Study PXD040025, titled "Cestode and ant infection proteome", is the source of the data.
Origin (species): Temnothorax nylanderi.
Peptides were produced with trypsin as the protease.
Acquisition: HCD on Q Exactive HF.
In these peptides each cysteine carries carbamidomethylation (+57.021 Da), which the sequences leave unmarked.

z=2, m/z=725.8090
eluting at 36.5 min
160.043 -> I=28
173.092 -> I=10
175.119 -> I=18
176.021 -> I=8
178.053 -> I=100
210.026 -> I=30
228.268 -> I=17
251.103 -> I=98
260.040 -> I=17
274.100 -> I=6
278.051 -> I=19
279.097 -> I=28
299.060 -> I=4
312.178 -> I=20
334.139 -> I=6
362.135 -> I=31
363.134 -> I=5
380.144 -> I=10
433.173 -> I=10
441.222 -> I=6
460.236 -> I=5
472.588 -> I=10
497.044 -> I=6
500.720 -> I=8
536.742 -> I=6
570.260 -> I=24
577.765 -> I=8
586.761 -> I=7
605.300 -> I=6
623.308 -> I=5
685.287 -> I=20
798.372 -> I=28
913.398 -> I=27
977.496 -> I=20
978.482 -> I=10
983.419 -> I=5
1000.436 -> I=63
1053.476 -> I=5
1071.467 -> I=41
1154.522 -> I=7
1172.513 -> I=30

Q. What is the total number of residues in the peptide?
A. It has 12 residues.

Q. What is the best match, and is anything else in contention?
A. DYTASDLDEEHR
Match confidence: very strong

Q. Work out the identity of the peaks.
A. 251.103 -> a2 | 1000.436 -> y8 | 1071.467 -> y9 | 362.135 -> b3-H2O | 1172.513 -> y10 | 798.372 -> y6 | 279.097 -> b2 | 913.398 -> y7 | 570.260 -> y4 | 685.287 -> y5 | 312.178 -> y2 | 175.119 -> y1 | 380.144 -> b3 | 173.092 -> TA internal | 433.173 -> b4-H2O | 500.720 -> y8²⁺ | 586.761 -> y10²⁺ | 441.222 -> y3 | 274.100 -> ASD internal

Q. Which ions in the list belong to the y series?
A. y1, y2, y3, y4, y5, y6, y7, y8, y9 and y10.

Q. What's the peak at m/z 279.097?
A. You are looking at b2 at m/z 279.097, which corresponds to the first 2 residues (DY), charge 1+.